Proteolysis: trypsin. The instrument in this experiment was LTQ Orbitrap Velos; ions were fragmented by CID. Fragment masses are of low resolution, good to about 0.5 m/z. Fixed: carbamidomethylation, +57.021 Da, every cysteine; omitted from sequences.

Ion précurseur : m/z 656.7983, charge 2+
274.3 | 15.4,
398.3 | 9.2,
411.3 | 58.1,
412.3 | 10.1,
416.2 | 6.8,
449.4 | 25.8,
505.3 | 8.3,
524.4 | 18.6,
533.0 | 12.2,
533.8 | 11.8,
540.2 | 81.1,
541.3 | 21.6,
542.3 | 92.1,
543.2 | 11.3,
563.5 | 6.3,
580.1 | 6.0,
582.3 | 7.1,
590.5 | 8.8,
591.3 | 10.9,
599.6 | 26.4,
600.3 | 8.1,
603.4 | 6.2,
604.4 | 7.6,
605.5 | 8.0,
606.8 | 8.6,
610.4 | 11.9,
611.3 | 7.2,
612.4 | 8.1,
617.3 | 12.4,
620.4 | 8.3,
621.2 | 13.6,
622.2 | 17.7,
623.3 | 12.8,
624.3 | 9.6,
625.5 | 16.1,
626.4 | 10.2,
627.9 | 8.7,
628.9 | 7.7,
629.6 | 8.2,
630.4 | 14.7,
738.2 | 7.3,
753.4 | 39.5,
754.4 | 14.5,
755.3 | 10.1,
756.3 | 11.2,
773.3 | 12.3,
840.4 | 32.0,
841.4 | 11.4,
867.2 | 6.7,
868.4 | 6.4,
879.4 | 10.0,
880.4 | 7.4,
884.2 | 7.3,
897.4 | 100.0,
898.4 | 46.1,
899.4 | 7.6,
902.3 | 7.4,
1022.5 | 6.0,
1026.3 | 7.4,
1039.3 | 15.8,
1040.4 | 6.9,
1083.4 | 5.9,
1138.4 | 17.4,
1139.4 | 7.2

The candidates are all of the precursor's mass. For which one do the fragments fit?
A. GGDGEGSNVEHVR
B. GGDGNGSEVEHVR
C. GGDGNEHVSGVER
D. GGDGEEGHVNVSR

Option A: GGDGEGSNVEHVR.

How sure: 99%
Matched peaks:
411.3: y3
540.2: y4
753.4: y6
840.4: y7
897.4: y8
449.4: y8++
1026.3: y9
1083.4: y10
542.3: y10++
416.2: b5
773.3: b9
902.3: b10
1039.3: b11
1138.4: b12
879.4: y8-H2O
756.3: b9-NH3
884.2: b10-H2O
1022.5: b11-NH3
412.3: y3 13C
541.3: y4 13C
754.4: y6 13C
841.4: y7 13C
898.4: y8 13C
1040.4: b11 13C
1139.4: b12 13C